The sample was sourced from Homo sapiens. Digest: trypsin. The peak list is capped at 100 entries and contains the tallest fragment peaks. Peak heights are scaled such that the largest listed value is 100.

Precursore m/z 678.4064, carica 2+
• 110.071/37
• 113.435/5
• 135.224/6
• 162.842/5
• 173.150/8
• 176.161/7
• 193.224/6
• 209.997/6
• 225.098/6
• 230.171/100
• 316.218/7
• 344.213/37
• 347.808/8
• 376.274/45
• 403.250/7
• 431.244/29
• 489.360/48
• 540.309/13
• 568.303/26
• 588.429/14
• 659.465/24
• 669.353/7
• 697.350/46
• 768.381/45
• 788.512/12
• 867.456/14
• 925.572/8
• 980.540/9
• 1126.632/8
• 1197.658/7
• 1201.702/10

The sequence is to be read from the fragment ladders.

Precursor m/z = 678.4064, charge = 2+, neutral mass = 1354.798 Da.

y ions: C-terminus first, starting mass water plus a proton (19.018):
y1 376.274: +357.256 = K(+229.16)
y2 489.360: +113.086 = L/I
y3 588.429: +99.069 = V
y4 659.465: +71.036 = A
y5 788.512: +129.047 = E
y6 925.572: +137.060 = H
Subtract the last y ion from the whole peptide (MH+): 430.23 = a gap, perhaps N + S, after taking off the terminal +229.16

b-ion series, N-terminus onward, starting at 1.007 (a proton):
b1 344.213: +343.206 = N with the terminal +229.16
b2 431.244: +87.031 = S
b3 568.303: +137.059 = H
b4 697.350: +129.047 = E
b5 768.381: +71.031 = A
b6 867.456: +99.075 = V
b7 980.540: +113.084 = L/I
Subtracting water and the last b ion from MH+: 357.25 = K(+229.16)

The peptide assignment is (tmt)-NSHEAVLK(tmt), for which the calculated mass is 1354.797 Da. The masses do not tell L from I, so that choice is not read from the ladders.

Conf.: 0.99
Assignments: whole tag = 230.171; y2 = 489.360; b4 = 697.350; b5 = 768.381; y1 = 376.274; immonium H = 110.071; b1 = 344.213; b2 = 431.244; b3 = 568.303; y4 = 659.465; y3 = 588.429; b6 = 867.456; a3 = 540.309; y5 = 788.512; b7 = 980.540; y6 = 925.572; a1 = 316.218; a4 = 669.353; a2 = 403.250; int SH = 225.098